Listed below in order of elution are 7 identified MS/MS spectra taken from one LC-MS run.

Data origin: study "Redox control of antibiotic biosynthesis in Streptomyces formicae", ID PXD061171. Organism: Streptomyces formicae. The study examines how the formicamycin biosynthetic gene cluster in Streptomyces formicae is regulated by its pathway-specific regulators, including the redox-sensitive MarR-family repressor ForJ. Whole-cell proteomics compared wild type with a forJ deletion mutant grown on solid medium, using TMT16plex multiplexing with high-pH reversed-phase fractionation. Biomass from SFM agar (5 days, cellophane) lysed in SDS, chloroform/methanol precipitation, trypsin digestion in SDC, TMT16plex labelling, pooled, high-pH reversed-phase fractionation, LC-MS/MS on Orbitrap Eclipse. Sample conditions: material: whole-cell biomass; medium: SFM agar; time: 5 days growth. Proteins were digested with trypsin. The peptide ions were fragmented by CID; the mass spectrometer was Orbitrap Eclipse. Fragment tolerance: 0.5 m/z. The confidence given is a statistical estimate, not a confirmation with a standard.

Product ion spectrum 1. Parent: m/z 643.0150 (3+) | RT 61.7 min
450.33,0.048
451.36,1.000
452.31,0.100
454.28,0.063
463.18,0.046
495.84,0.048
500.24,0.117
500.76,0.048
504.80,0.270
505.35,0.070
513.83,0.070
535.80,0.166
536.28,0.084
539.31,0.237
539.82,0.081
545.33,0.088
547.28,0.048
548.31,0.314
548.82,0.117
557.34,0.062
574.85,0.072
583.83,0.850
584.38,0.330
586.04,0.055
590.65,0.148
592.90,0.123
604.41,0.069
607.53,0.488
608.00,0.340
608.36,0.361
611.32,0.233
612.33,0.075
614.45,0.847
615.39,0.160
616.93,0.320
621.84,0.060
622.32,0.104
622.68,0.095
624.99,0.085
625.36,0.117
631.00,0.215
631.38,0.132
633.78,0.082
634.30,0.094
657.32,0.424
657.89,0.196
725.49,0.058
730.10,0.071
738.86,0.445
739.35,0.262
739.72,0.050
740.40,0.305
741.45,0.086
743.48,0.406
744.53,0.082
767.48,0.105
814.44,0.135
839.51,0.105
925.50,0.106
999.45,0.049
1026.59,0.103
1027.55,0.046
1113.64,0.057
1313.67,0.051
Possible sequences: {"[TMTpro]-GELYGTTSAEYK[TMTpro]": 0.99}
Residues the ladder does not order: G1-L3, G5-T6
Assignments: y1 = 451.36 | b9-18(2+) = 583.83 | y2 = 614.45 | b11(2+) = 738.86 | b10(2+) = 657.32 | y3 = 743.48 | b8-18(2+) = 548.31 | b7-18(2+) = 504.80 | y2 isotope = 615.39 | y4 = 814.44 | b9(2+) = 592.90 | b6 = 925.50 | b4 = 767.48 | b7 = 1026.59 | y1 isotope = 452.31 | y3 isotope = 744.53 | b11-18(2+) = 730.10 | b7(2+) = 513.83 | b3 = 604.41 | b6-18(2+) = 454.28 | b8(2+) = 557.34 | y3-18 = 725.49 | b8 = 1113.64 | b10 = 1313.67 | b7 isotope = 1027.55

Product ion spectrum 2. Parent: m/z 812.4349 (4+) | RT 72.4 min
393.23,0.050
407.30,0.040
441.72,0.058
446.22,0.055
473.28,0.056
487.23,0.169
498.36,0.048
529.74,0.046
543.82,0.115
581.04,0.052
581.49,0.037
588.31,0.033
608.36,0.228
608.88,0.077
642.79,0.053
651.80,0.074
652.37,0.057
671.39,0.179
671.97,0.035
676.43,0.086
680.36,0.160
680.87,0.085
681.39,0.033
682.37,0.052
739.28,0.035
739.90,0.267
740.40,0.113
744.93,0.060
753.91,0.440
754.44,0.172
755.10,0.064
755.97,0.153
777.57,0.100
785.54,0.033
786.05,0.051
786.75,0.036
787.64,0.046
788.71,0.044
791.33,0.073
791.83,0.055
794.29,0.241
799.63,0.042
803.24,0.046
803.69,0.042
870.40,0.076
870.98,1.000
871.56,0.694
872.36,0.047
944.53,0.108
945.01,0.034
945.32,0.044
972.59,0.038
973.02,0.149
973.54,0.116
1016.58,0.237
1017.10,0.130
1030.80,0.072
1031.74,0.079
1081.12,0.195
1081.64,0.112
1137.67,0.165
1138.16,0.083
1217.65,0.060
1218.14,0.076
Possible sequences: {"[TMTpro]-LSNGHC[Carbamidomethyl]LESGFPGPGEVLVNK[TMTpro]PSSR": 0.90}
Residues the ladder does not order: L1-G4, S9-G10, P12-G13, P14-E16, V17-K21, P22-R25
Assignments: y14(2+) = 870.98 | b11(2+) = 753.91 | y12(2+) = 794.29 | y17(2+) = 1016.58 | b8(2+) = 608.36 | y18(2+) = 1081.12 | b6(2+) or b2-18 = 487.23 | y19(2+) = 1137.67 | b10(2+) = 680.36 | b6 = 973.54 | b7(2+) = 543.82 | y15(2+) = 944.53 | b4 = 676.43 | y20(2+) = 1217.65 | y4 = 446.22 | b16(2+) = 972.59

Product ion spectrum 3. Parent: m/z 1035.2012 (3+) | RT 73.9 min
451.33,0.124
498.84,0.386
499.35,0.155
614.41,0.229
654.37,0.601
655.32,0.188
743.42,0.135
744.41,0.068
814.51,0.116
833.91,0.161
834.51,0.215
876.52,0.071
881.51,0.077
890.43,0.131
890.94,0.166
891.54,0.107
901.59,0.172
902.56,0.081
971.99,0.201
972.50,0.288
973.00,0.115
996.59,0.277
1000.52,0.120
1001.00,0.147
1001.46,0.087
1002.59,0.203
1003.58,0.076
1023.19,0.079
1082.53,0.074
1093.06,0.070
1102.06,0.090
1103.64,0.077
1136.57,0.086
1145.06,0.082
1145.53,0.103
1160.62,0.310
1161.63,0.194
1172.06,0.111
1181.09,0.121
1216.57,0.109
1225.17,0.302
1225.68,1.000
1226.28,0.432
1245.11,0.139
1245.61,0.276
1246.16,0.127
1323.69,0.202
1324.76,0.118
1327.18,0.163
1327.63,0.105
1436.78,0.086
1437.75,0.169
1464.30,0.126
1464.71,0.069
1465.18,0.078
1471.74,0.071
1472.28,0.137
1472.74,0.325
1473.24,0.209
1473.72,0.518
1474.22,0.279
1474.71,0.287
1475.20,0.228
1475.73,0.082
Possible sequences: {"[TMTpro]-YADARN[Deamidated]GTLAAAGELYGTTSAEYK[TMTpro] via the M+1 peak": 0.90}
Residues the ladder does not order: Y1-D3, A4-R5, G7-E14
Assignments: b3 = 654.37 | b6(2+) = 498.84 | y8 = 1160.62 | y21(2+) = 1225.17 | b6 = 996.59 | b22(2+) = 1245.61 | y2 = 614.41 | y6 = 1002.59 | y9 = 1323.69 | b16(2+) = 971.99 | y8 isotope = 1161.63 | b3 isotope = 655.32 | y5 = 901.59 | b15(2+) = 890.94 | b14(2+) = 833.91 | b17(2+) = 1001.00 | y3 = 743.42 | y1 = 451.33 | y9 isotope = 1324.76 | y4 = 814.51 | y10 = 1436.78 | b20(2+) = 1145.06 | y5 isotope = 902.56 | b5 = 881.51 | y7 = 1103.64 | y6 isotope = 1003.58 | y3 isotope = 744.41

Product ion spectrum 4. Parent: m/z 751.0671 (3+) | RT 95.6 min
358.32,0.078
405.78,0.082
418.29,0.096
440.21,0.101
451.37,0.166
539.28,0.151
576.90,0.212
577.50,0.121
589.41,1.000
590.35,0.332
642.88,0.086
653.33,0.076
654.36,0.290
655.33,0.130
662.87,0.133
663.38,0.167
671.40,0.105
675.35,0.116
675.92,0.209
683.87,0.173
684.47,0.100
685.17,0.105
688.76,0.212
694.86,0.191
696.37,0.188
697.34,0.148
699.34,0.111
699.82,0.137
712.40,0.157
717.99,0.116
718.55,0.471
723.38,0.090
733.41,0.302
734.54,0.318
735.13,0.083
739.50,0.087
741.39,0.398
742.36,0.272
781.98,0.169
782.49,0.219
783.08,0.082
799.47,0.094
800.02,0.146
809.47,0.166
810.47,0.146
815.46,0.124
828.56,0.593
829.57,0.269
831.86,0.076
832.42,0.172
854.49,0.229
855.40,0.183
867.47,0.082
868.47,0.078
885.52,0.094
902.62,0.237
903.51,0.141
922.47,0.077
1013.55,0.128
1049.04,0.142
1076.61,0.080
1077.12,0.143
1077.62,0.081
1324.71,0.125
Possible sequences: {"[TMTpro]-GAGVPESPLGDLISDAQLAH": 0.90}
Residues the ladder does not order: G1-V4, P5-E6, P8-D11, A16-H20
Assignments: b4 = 589.41 | y7 = 741.39 | b4 isotope = 590.35 | y6 = 654.36 | b7 = 902.62 | y8 = 854.49 | y16(2+) = 832.42 | y5 = 539.28 | b7 isotope = 903.51 | y6 isotope = 655.33 | b6 = 815.46 | y13(2+) = 675.35 | b12(2+) = 699.34 | b14(2+) = 799.47 | y7-18 = 723.38 | b11(2+) = 642.88

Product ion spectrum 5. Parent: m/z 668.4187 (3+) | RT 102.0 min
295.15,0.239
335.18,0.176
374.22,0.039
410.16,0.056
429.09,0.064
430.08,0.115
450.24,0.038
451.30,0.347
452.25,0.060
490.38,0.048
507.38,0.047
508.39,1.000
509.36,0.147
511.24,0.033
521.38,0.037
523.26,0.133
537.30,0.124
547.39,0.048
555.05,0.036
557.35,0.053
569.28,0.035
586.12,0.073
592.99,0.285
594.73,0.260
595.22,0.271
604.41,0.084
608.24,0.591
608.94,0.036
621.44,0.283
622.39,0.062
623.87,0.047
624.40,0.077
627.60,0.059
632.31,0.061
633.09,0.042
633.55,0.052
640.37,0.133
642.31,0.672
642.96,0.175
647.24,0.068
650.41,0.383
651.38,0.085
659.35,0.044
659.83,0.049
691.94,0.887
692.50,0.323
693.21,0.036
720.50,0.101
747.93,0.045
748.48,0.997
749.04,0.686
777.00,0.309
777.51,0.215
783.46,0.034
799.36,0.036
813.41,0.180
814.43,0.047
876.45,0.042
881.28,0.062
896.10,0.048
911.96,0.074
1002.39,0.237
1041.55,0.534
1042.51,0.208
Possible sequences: {"[TMTpro]-ALLLDDPAAVVLGK[TMTpro]": 0.99}
Residues the ladder does not order: A1-A8
Assignments: y2 = 508.39 | b12(2+) = 748.48 | b11(2+) = 691.94 | b10(2+) = 642.31 | y1 = 451.30 | b13(2+) = 777.00 | b9(2+) = 592.99 | y3 = 621.44 | y2 isotope = 509.36 | y4 = 720.50 | y3-17 = 604.41 | y3 isotope = 622.39 | y1 isotope = 452.25 | b8(2+) = 557.35 | y2-18 = 490.38

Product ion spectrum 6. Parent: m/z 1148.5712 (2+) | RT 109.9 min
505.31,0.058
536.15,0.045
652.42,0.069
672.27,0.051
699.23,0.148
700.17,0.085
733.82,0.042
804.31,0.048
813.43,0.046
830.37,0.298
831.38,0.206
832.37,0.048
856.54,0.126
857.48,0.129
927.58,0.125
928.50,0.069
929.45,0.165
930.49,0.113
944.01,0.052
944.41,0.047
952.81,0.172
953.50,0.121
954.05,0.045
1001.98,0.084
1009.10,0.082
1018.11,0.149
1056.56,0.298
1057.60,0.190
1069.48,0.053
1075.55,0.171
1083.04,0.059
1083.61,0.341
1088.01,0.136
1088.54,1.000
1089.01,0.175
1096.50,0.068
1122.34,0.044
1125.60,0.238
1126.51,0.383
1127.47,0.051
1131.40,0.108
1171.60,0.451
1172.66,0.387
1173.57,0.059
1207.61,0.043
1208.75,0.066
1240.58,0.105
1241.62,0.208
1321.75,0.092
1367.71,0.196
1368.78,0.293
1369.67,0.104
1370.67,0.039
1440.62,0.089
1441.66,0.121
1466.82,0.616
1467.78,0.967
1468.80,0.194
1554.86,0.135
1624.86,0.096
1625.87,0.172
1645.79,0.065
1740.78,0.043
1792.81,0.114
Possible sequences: {"[TMTpro]-TVFGFAEDPVVSADFDYL": 0.99}
Residues the ladder does not order: T1-V2, G4-F5, P9-V10, S12-A13, D14-L18
Assignments: b11 = 1466.82 | b8 = 1171.60 | b8 isotope = 1172.66 | b7 = 1056.56 | y7 = 830.37 | y10 = 1125.60 | y7 isotope = 831.38 | b10 = 1367.71 | b7 isotope = 1057.60 | y8 = 929.45 | b5 = 856.54 | b6 = 927.58 | y8 isotope = 930.49 | y11 = 1240.58 | y12 = 1369.67 | b13 = 1624.86 | y13 = 1440.62 | b3 = 652.42 | b6 isotope = 928.50 | b2 = 505.31 | y5 = 672.27 | y12 isotope = 1370.67

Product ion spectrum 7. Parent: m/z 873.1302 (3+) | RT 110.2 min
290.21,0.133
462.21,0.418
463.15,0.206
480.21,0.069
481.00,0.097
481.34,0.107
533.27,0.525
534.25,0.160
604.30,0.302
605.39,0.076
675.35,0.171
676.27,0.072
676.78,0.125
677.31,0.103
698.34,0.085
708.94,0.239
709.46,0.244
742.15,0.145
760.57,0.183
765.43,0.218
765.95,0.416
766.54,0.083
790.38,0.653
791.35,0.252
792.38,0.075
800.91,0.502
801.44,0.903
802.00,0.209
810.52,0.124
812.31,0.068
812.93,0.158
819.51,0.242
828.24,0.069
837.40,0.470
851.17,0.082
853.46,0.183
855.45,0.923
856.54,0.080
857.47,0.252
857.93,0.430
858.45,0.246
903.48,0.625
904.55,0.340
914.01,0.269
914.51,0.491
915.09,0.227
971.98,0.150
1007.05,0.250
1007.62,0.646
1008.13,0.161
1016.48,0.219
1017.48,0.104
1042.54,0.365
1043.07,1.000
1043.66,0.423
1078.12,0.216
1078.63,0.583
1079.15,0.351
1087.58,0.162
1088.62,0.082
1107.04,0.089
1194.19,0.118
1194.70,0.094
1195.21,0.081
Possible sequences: {"[TMTpro]-SGVLELPTEDALALLDAAAGDDR via the M+1 peak": 0.90}
Residues the ladder does not order: S1-A11, G20-D21, D22-R23
Assignments: b18(2+) = 1043.07 | b13(2+) = 801.44 | y8 = 790.38 | y9 = 903.48 | y5 = 533.27 | y4 = 462.21 | y9 isotope = 904.55 | y6 = 604.30 | y18(2+) or b15(2+) = 914.01 | y17(2+) or b14(2+) = 857.47 | y8 isotope = 791.35 | b17(2+) = 1007.05 | b11(2+) = 708.94 | y10 = 1016.48 | b12(2+) = 765.43 | b19(2+) = 1078.12 | y7 = 675.35 | y11 = 1087.58 | y5 isotope = 534.25 | y2 = 290.21 | y10 isotope = 1017.48 | y11 isotope = 1088.62 | y6 isotope = 605.39 | y7 isotope = 676.27